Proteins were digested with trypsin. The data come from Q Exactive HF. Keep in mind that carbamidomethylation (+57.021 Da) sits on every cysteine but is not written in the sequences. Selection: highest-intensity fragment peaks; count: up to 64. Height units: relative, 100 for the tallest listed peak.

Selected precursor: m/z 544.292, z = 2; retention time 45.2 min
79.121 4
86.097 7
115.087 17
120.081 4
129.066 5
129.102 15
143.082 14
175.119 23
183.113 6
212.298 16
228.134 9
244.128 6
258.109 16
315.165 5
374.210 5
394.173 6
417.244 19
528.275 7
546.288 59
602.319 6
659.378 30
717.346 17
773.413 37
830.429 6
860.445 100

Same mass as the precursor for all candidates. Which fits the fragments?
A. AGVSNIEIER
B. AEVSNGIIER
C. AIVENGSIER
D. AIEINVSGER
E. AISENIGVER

A = AGVSNIEIER. For the b and y ions, the match counts are 9 for A, 2 for B, 2 for C, 1 for D and 1 for E.

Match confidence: 99%
Fragment ions:
86.097,L/I immonium
129.066,b2
175.119,y1
228.134,b3
244.128,int. GVS
315.165,b4
417.244,y3
528.275,y4-H2O
546.288,y4
659.378,y5
773.413,y6
860.445,y7